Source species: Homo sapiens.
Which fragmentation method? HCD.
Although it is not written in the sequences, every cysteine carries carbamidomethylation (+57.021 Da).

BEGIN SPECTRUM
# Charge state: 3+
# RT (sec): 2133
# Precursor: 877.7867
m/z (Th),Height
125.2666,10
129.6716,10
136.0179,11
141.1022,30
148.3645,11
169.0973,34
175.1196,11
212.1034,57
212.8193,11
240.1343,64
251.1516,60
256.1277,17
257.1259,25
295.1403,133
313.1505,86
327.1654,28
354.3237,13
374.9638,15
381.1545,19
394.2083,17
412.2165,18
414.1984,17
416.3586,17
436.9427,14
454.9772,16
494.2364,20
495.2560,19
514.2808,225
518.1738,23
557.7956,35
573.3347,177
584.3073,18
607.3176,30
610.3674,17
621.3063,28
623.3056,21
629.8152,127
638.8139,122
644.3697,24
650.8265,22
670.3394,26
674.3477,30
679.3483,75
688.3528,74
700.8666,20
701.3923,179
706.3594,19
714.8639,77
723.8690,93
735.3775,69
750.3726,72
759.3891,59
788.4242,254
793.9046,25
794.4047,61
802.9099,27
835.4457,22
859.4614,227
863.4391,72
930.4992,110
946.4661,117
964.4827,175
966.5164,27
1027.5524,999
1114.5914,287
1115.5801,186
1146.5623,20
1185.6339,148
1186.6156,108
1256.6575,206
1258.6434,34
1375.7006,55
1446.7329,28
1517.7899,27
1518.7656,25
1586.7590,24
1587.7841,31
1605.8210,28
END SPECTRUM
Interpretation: IHGGEIQQTPNTVAASPAASGAPTLSR
Reliability: 99%
Modifications: none
Precursor mass error: -1.1 ppm
Explained intensity: 84%
Cleavages seen: 18 of 26
Protein match: Bromodomain-containing protein 8 (BRD8, Q9H0E9)
Position in protein: 243-269
Fragment ions: 175.1196 -> y1; 573.3347 -> y5; 644.3697 -> y6; 701.3923 -> y7; 788.4242 -> y8; 859.4614 -> y9; 930.4992 -> y10; 1027.5524 -> y11; 514.2808 -> y11++; 1114.5914 -> y12; 557.7956 -> y12++; 1185.6339 -> y13; 1256.6575 -> y14; 794.4047 -> y25+++; 251.1516 -> b2; 494.2364 -> b5; 607.3176 -> b6; 735.3775 -> b7; 863.4391 -> b8; 964.4827 -> b9; 638.8139 -> b12++; 1375.7006 -> b13; 688.3528 -> b13++; 1446.7329 -> b14; 723.8690 -> b14++; 759.3891 -> b15++; 802.9099 -> b16++; 584.3073 -> y13-H2O++; 946.4661 -> b9-H2O; 629.8152 -> b12-H2O++; 679.3483 -> b13-H2O++; 714.8639 -> b14-H2O++; 1587.7841 -> b16-NH3; 793.9046 -> b16-H2O++; 835.4457 -> a8; 141.1022 -> int(PA-CO); 169.0973 -> int(PA); 212.1034 -> int(PN); 240.1343 -> int(PAA); 256.1277 -> int(ASP); 257.1259 -> int(QQ); 295.1403 -> int(TPN-H2O); 313.1505 -> int(TPN); 327.1654 -> int(QTP); 381.1545 -> int(HGGE); 412.2165 -> int(PNTV); 414.1984 -> int(TPNT)